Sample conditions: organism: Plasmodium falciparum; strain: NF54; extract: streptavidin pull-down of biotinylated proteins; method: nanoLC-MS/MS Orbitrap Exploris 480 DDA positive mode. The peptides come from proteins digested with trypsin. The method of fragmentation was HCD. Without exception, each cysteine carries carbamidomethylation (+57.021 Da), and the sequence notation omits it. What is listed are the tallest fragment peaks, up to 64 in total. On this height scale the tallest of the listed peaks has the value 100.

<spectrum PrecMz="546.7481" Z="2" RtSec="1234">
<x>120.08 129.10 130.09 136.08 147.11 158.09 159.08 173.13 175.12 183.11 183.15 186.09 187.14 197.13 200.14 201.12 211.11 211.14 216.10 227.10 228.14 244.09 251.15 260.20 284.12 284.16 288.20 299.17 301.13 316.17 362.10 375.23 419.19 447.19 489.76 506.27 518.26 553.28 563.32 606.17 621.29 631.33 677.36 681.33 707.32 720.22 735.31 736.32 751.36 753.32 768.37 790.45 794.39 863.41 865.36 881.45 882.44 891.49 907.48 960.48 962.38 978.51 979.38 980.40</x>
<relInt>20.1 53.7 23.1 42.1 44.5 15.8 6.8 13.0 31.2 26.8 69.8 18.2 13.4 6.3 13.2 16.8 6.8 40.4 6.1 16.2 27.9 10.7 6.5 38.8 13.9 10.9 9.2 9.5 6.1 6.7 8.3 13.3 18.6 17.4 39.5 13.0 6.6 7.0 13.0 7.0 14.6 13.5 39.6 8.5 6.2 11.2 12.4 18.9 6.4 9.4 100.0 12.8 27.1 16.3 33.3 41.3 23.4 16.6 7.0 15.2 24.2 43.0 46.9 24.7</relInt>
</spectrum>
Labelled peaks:
129.10	y1-H2O
130.09	y1-NH3
147.11	y1
200.14	a2
211.11	b2-NH3
228.14	b2
260.20	y2
362.10	int DDM
375.23	y3
506.27	y4
621.29	y5
736.32	y6
865.36	y7
962.38	y8-NH3
Top candidate: INEDDMDIK
Confidence: almost certain
Modified residues: none
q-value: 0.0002
Neutral mass: 1091.482 Da
Likely interfering peptide: LPISQTYNR (2+), giving y1 175.12, b2 211.14, y5 681.33, y6 768.37, y7 881.45, y8 978.51